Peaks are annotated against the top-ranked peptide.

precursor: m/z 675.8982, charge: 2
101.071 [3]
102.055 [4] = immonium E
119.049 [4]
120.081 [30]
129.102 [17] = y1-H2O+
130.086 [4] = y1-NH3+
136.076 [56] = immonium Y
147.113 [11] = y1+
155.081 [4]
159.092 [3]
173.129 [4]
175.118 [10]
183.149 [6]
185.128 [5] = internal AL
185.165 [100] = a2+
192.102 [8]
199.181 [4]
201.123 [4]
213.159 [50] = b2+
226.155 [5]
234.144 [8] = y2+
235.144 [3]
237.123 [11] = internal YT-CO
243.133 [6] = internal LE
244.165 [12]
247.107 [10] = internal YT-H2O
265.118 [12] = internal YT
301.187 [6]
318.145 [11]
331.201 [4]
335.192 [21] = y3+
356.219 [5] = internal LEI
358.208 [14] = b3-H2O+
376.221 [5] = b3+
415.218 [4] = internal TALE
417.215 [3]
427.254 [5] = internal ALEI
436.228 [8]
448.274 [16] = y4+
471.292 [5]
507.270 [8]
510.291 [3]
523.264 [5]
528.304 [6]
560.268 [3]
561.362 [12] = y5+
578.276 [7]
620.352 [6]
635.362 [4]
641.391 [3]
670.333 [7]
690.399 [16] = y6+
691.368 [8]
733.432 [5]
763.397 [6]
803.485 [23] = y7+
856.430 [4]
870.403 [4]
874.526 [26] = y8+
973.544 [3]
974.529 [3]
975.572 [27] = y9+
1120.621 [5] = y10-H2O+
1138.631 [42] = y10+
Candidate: IVYTALEIITSK
Reliability: 99%
Precursor mass error: +0.9 ppm; Intensity explained: 70%; Bonds covered: 10 of 11; Stretches of unproven order: I1-V2

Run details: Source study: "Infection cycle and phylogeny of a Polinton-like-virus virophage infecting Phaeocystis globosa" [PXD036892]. Digested with trypsin. Fragmentation by HCD.